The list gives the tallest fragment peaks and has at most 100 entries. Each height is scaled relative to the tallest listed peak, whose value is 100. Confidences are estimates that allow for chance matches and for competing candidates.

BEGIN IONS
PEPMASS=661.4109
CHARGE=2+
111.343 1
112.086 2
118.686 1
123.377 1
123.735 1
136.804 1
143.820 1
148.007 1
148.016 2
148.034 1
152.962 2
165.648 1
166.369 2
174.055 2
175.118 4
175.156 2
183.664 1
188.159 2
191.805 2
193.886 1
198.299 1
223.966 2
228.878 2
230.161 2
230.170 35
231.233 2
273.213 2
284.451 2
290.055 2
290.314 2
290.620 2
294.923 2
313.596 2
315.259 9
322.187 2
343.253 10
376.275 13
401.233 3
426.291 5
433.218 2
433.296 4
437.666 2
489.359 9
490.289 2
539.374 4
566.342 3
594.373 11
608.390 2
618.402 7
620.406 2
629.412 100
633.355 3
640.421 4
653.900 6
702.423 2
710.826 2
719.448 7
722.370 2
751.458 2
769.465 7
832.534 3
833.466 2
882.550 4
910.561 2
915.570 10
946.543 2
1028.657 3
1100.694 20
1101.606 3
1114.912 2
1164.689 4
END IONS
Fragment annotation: 376.275 (y1 +K[+229.1629]) | 489.359 (y2 +L) | 618.402 (y3 +E) | 719.448 (y4 +T) | 832.534 (y5 +L) | 343.253 (b1 +[+229.1629]-L) | 490.289 (b2 +M[+15.9949]) | 833.466 (b5 +LTE) | 946.543 (b6 +L) | 702.423 (y4-NH3) | 915.570 (y6-CH4SO) | 426.291 (b2-CH4SO) | 539.374 (b3-CH4SO) | 640.421 (b4-CH4SO) | 769.465 (b5-CH4SO) | 882.550 (b6-CH4SO) | 315.259 (a1) | 629.412 (parent-CH4SO^2) | 230.170 (cleaved tag)
Best match: [+229.1629]-LM[+15.9949]LTELK[+229.1629]
How sure: very high
Calculated monoisotopic mass: 1320.8093 Da
Bonds covered: 6 of 6
Protein: Nesprin-2 (Syne2, Q6ZWQ0)
Position in protein: 2146-2152
Taxon: Mus musculus

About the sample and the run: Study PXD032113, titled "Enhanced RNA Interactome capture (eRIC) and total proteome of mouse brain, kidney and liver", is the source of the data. Organism: Mus musculus. Organ cryosections UV-crosslinked (254 nm) or not, lysed, poly(A) RNPs captured on LNA2.T beads and RNase-eluted; SP3 digestion, TMT10plex labelling, high-pH fractionation; nano-LC C18 on Orbitrap Fusion Lumos, positive DDA. Sample conditions: strain: C57BL/6J; genotype: wild type. The protein sample was treated with trypsin for digestion. Acquisition instrument: Orbitrap Fusion Lumos.